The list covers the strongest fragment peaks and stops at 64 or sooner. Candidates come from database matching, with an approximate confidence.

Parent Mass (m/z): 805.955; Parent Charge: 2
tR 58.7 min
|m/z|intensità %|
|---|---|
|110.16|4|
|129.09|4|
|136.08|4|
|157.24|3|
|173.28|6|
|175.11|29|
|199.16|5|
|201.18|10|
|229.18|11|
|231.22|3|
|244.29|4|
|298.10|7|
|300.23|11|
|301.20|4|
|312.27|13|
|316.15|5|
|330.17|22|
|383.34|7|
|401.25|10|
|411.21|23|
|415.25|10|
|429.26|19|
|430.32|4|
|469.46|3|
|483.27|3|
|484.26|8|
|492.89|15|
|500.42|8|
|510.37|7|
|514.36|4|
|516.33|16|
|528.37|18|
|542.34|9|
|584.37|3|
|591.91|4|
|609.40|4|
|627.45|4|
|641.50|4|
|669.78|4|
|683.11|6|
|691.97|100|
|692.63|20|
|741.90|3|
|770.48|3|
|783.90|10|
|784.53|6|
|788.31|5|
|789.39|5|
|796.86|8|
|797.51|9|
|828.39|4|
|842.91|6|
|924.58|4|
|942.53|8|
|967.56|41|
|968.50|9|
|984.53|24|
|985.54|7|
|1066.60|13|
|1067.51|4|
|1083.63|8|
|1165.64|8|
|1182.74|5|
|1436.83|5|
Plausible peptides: {"LDTVVVPTNRPMIR": "high"}
PTMs: none
Calculated monoisotopic mass: 1609.8974 Da
Explained intensity: 71%
Bonds covered: 7 of 13
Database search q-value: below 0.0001
Precursor neutral mass: 1609.895 Da
Order not shown by the fragments: L1-D2, P7-R10, P11-I13
Peak assignments: 691.97 is y12++, 967.56 is y8-NH3, 175.11 is y1, 984.53 is y8, 411.21 is b4-H2O, 330.17 is b3, 429.26 is b4, 528.37 is b5, 516.33 is y4, 492.89 is y8++, 312.27 is b3-H2O, 1066.60 is y9-NH3, 229.18 is b2, 401.25 is a4 or y3-H2O, 201.18 is a2, 542.34 is y9++, 968.50 is y8-NH3 isotope, 796.86 is prec-H2O++, 1083.63 is y9, 1165.64 is y10-NH3, 500.42 is a5, 510.37 is b5-H2O, 985.54 is y8 isotope, 1182.74 is y10, 1436.83 is b13, 627.45 is b6, 609.40 is b6-H2O, 430.32 is b4 isotope, 1067.51 is y9-NH3 isotope, 641.50 is y11++, 591.91 is y10++

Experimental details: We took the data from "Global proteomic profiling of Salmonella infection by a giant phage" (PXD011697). Experimental condition: organism: Salmonella enterica serovar Typhimurium; material: cells; medium: M9CA medium with glucose. Peptides were produced with trypsin as the protease. Measured on Orbitrap Fusion Lumos. Fragments were measured at unit resolution, so match them within 0.5 m/z.